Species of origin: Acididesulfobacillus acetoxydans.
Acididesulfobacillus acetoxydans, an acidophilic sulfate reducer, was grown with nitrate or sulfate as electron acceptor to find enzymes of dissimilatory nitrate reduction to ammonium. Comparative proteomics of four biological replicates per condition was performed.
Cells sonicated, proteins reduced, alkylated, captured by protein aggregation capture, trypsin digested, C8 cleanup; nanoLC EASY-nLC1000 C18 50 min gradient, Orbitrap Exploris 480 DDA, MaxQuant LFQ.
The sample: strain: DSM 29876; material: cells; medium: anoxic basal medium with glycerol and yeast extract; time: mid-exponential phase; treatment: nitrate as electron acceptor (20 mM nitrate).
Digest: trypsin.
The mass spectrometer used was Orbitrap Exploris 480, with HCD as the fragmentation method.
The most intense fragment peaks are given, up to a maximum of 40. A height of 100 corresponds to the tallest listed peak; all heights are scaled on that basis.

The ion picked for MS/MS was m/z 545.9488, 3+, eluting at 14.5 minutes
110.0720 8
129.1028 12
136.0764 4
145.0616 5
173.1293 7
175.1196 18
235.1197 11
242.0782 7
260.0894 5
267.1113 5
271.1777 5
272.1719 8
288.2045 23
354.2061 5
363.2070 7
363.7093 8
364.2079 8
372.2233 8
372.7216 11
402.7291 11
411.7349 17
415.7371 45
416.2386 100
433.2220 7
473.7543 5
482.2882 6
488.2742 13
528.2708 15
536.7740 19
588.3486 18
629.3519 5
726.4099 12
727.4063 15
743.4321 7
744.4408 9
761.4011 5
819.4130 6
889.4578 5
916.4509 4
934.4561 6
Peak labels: [(175.1196, "y1 +R"), (588.3486, "y6"), (363.2070, "y7 2+ +H"), (411.7349, "y8 2+ +P"), (267.1113, "b2 +EH"), (354.2061, "y7-H2O 2+"), (402.7291, "y8-H2O 2+"), (110.0720, "immonium H"), (136.0764, "immonium Y")]
Matches:
1. EHGYVLDPHTAVAAR (0.90)
Modifications: none | Elemental formula: C72H110N22O22 | Calculated mass: 1634.8165 Da | Precursor mass error: +4.9 ppm | Share of listed intensity explained: 19% | Bond coverage: 5 of 14 | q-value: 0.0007 | Organism: Acididesulfobacillus acetoxydans | Order taken from the database: E1-H2, G3-D7, T10-A14